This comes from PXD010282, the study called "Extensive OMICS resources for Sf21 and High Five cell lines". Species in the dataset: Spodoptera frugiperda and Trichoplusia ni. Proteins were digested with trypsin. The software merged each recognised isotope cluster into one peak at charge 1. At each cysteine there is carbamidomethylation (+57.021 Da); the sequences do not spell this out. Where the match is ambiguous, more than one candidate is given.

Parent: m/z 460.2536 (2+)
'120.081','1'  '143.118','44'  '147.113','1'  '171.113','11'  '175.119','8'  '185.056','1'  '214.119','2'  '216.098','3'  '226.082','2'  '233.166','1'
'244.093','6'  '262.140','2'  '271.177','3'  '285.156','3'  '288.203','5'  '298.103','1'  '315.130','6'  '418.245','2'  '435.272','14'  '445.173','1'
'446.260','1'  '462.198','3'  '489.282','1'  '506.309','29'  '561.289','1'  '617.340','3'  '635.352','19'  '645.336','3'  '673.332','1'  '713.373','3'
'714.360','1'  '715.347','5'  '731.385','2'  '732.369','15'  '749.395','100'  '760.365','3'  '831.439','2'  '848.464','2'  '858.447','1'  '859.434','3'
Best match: AVNEAFIR
Confidence: 99%
Close rivals: -
Chemical formula: C41H66N12O12; Theoretical neutral mass: 918.4923 Da; Matched intensity: 91%; Cleavages seen: 7 of 7; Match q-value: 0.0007; Species: Trichoplusia ni; Order taken from the database: none
Fragment matches: Imm-F = 120.08, a2 = 143.12, b2 = 171.11, y1 = 175.12, int VN = 214.12, int NE-CO = 216.10, int NE-H2O = 226.08, int NE = 244.09, y2-NH3 = 271.18, b3 = 285.16, y2 = 288.20, int NEA = 315.13, y3-NH3 = 418.25, y3 = 435.27, int NEAF = 462.20, y4-NH3 = 489.28, y4 = 506.31, y5-H2O = 617.34, y5 = 635.35, y6-H2O = 731.39, y6-NH3 = 732.37, y6 = 749.40, y7-NH3 = 831.44, y7 = 848.46